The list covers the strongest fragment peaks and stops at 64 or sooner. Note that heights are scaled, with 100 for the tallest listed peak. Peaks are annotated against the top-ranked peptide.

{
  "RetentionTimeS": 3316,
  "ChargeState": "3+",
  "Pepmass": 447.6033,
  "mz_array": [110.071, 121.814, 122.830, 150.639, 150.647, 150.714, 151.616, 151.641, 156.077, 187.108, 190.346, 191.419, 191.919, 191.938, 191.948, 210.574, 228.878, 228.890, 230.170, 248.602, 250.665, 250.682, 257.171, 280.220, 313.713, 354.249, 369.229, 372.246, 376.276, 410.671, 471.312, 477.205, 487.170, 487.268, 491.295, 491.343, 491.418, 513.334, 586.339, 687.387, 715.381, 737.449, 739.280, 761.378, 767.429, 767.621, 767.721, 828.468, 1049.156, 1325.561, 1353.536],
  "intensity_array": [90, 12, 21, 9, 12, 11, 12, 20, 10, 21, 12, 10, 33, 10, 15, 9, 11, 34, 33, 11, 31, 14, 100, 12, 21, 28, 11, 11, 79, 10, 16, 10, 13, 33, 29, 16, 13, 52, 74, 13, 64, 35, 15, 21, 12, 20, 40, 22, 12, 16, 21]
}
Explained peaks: y2++ (257.171); immonium H (110.071); y1 (376.276); b4 (586.339); b5 (715.381); y2 (513.334); y4-H2O (737.449); whole tag (230.170); b6 (828.468); y3++ (313.713); b3 (471.312); a5 (687.387); b2 (372.246); y4-H2O++ (369.229)
Peptide: [+229.1629]-AAVDELHK[+229.1629] (prob. 98%)
Chemical formula: C54[13C]8H103N13[15N]2O17
Backbone bonds with an ion: 6 of 7
Stretches of unproven order: A1-A2

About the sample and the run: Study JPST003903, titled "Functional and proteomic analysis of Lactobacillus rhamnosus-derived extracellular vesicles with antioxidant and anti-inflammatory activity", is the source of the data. The origin of the sample is Lacticaseibacillus rhamnosus. The study compares the proteomes of naturally secreted extracellular vesicles (EVs) and artificially generated cell-derived vesicles (CDVs) from a water kefir isolate of Lactobacillus rhamnosus. The vesicle types were also compared in antioxidant and anti-inflammatory cell assays. Six samples were TMT 6-plex labelled and pooled into one LC-MS/MS run. Conditions of this sample: strain: BS-Pro-8 (KCTC 15876BP); material: bacterial vesicles (extracellular vesicles and cell-derived vesicles, pooled); method: TMT 6-plex, nano-LC C18, Orbitrap Exploris 480; tmt channels: extracellular vesicles and cell-derived vesicles. Digestion enzyme: trypsin. The experiment used HCD for fragmentation.